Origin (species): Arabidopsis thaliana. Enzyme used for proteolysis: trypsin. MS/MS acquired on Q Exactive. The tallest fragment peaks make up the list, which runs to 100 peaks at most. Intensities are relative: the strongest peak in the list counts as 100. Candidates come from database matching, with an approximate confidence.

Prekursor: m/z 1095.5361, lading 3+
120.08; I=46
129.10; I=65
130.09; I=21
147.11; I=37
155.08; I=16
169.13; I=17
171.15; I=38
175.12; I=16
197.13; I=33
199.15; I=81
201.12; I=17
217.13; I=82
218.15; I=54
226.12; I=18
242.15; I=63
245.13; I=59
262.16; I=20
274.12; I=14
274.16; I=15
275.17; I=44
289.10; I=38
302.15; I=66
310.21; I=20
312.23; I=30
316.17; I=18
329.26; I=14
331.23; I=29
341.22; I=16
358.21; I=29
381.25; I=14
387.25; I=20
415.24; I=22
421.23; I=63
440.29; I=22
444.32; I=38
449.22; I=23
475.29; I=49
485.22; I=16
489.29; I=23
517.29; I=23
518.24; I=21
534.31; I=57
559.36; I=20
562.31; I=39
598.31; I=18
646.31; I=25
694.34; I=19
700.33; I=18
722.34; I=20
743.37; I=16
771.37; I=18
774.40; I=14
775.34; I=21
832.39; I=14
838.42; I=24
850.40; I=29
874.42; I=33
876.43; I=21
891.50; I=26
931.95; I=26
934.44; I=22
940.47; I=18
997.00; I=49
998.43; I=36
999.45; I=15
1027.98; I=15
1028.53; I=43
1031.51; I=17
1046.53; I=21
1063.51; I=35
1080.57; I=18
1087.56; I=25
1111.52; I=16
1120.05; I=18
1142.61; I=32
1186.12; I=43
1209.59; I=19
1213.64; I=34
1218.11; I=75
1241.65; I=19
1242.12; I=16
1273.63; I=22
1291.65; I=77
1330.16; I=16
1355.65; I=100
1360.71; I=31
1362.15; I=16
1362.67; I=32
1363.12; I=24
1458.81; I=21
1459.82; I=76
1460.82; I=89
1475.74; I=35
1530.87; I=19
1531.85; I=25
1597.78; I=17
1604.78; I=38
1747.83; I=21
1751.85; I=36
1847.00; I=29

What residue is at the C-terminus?
Residue: lysine (K).

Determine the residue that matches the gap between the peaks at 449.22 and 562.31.
For a gap of 113.09, the match is leucine or isoleucine (L/I), with residue mass 113.08.

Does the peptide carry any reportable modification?
Yes. The peptide carries the following: carbamidomethylation on C6, carbamidomethylation on C22 and oxidation on M24.

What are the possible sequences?
FGPFLC[Carbamidomethyl]QPVIAGLGDDNKPFIC[Carbamidomethyl]TM[Oxidation]DSIGAK 0.98

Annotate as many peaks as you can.
1355.65 (y12), 1291.65 (y12-CH4SO), 1218.11 (y23++), 302.15 (b3), 129.10 (y1-H2O), 242.15 (int IAG), 421.23 (a4), 534.31 (a5), 218.15 (y2), 475.29 (y5), 120.08 (Imm-F), 275.17 (y3), 1186.12 (y23-CH4SO++), 562.31 (b5), 147.11 (y1), 998.43 (y9), 1063.51 (y20++), 850.40 (b7), 358.21 (int PFL), 646.31 (int PFLC[Carbamidomethyl]Q), 449.22 (b4), 1273.63 (y24-NH3++), 415.24 (int GPFL), 934.44 (y9-CH4SO), 130.09 (y1-NH3), 1046.53 (b9), 310.21 (int PVI), 722.34 (b6), 694.34 (a6), 1209.59 (y23-NH3++), 1120.05 (y21++), 1597.78 (y14), 201.12 (y2-NH3), 1031.51 (y20-CH4SO++), 1330.16 (y25-CH4SO++), 485.22 (int C[Carbamidomethyl]QPV), 341.22 (int VIAG), 1362.15 (y25++), 1111.52 (y10), 1027.98 (y19++), 274.16 (a3), 774.40 (y8-CH4SO), 381.25 (int PVIA), 832.39 (b7-H2O)